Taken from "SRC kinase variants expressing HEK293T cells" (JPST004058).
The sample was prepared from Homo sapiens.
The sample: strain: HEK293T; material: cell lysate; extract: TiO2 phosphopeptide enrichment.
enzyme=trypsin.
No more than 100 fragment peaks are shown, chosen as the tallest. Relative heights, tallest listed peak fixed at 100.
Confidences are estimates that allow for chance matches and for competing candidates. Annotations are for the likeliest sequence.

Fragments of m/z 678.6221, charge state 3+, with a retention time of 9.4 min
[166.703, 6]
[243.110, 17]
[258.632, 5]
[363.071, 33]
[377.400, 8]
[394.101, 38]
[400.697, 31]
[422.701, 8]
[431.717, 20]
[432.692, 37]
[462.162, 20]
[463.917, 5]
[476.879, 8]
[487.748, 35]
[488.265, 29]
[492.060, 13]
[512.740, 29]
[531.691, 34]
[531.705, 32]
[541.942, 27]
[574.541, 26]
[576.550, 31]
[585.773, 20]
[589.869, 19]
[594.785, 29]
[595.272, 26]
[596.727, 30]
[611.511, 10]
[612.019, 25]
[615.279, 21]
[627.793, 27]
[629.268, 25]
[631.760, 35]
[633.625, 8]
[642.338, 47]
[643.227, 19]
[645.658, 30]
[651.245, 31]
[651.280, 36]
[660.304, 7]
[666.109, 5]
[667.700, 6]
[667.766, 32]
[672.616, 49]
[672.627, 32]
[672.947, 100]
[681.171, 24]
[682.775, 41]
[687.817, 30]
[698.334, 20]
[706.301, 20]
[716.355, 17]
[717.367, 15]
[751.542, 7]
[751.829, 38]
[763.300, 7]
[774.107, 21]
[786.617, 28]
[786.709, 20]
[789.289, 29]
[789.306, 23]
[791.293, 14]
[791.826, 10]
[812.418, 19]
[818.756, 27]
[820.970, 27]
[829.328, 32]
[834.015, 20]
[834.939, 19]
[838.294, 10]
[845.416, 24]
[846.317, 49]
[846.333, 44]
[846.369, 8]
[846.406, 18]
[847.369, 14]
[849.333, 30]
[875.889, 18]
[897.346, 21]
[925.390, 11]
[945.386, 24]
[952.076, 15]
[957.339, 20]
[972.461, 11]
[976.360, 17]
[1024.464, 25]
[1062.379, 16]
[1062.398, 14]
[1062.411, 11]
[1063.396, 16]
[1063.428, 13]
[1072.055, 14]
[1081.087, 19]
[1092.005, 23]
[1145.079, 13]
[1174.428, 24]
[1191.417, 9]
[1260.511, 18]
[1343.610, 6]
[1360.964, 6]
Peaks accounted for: y5 = 789.289, y6 = 846.317, y8 = 1062.398, y8 2+ = 531.691, b6 = 716.355, b7 2+ = 422.701, b8 = 972.461, b10 2+ = 594.785, b12 2+ = 687.817, b13 2+ = 751.829, y4-NH3 = 643.227, y7-H2O = 957.339, y10-NH3 2+ = 651.245, b6-H2O = 698.334, b10-H2O 2+ = 585.773, prec-H2O 3+ = 672.616, prec-NH3 3+ = 672.947, y8 isotope = 1063.396
Top hit: QLHHEAQQSEGEQNY(ph)R
Match probability: 0.90
Alternative assignments: nothing close
Chemical formula: C80H121N28O33P
Calculated mass: 2032.8388 Da
Explained intensity: 24%
Cleavages seen: 7 of 15
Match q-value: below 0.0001
Protein match: Mismatch repair endonuclease PMS2 (PMS2, P54278)
Organism: Homo sapiens
Residues the ladder does not order: Q1-A6, S9-E10, N14-R16